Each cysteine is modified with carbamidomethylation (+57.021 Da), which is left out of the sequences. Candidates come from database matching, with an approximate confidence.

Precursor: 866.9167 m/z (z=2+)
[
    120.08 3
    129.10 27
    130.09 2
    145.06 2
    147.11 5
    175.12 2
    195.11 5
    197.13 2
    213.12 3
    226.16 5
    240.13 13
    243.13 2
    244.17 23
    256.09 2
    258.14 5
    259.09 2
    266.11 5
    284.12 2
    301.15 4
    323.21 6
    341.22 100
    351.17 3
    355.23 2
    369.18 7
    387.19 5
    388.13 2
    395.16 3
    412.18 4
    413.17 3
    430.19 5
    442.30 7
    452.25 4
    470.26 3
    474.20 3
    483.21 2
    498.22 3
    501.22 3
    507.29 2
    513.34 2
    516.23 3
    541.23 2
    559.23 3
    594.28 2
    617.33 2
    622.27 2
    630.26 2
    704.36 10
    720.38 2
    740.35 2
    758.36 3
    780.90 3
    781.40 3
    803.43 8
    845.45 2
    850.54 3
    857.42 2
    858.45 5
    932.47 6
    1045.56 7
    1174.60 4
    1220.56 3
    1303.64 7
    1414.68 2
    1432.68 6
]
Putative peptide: [Carbamyl]-EKEEELEVSFEPPK
Match probability: 99%
Formula: C76H117N17O29
Calculated monoisotopic mass: 1731.8203 Da
Cleavages seen: 13 of 13
Protein's organism: Homo sapiens
Observed mass: 1731.819 Da
Residues the ladder does not order: none
Peak labels: 120.08 is immonium F | 129.10 is y1-H2O | 130.09 is y1-NH3 | 145.06 is a1 | 147.11 is y1 | 195.11 is int PP | 226.16 is y2-H2O | 240.13 is int KE-H2O | 243.13 is int EL | 244.17 is y2 | 258.14 is int KE | 259.09 is int EE | 284.12 is b2-NH3 | 301.15 is b2 | 323.21 is y3-H2O | 341.22 is y3 | 369.18 is int KEE-H2O | 387.19 is int KEE | 388.13 is int EEE | 412.18 is b3-H2O | 413.17 is b3-NH3 | 430.19 is b3 | 452.25 is y4-H2O | 470.26 is y4 | 501.22 is int EEEL | 516.23 is int KEEE | 541.23 is b4-H2O | 559.23 is b4 | 617.33 is y5 | 704.36 is y6 | 780.90 is y13^2 | 781.40 is y13^2+i | 803.43 is y7 | 932.47 is y8 | 1045.56 is y9 | 1174.60 is y10 | 1303.64 is y11 | 1414.68 is y12-H2O | 1432.68 is y12

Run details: The specimen is from Homo sapiens. Conditions of this sample: clinical group: histologically normal; time: adult; material: CD4+ T cells; extract: basic reversed-phase peptide fractionation; method: basic reversed-phase fractionation, LTQ Orbitrap Elite; fraction: 24. Enzyme used for proteolysis: trypsin. Fragmented by HCD.